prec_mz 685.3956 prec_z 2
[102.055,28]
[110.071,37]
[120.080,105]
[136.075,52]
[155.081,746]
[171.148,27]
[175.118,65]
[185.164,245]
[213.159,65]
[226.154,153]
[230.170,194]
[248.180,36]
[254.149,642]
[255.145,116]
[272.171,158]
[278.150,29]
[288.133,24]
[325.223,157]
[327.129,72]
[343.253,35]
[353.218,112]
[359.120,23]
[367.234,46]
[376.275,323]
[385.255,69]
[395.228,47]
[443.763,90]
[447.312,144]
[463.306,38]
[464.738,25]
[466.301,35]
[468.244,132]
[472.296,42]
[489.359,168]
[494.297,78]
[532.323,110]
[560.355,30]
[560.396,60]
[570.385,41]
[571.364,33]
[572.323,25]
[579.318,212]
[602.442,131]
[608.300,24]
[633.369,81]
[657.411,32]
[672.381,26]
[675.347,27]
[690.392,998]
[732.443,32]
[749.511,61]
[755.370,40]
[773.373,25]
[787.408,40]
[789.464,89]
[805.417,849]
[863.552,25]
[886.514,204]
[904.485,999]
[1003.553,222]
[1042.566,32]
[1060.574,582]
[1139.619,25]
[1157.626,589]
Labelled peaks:
120.080: immonium F
155.081: internal PG
175.118: y1+
185.164: a2+
213.159: b2+
254.149: internal VPG
255.145: y2-NH3+
272.171: y2+
353.218: internal VPGV
367.234: b4+
385.255: y3+
466.301: b5+
468.244: internal PGVVD
532.323: y4+
579.318: y11++
633.369: y5+
672.381: y6-H2O+
690.392: y6+
787.408: y7-H2O+
805.417: y7+
904.485: y8+
1003.553: y9+
1042.566: y10-H2O+
1060.574: y10+
1139.619: y11-H2O+
1157.626: y11+
Peptide call: IVPGVVDGTFLPR (confidence 0.99)
PTMs: none | Elemental formula: C64H104N16O17 | Precursor error: +0.1 ppm | Cleavages seen: 11 of 12 | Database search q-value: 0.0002 | Protein match: Carboxylic ester hydrolase (CES2, A0ABI7W7D5) | Protein positions: 328-340 | Protein's organism: Felis catus

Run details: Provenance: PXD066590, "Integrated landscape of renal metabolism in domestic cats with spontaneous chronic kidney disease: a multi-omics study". Sample from Felis catus. Conditions of this sample: material: kidney cortex. The sample was digested using trypsin. The mass spectrometer used for acquisition was Orbitrap Fusion Lumos.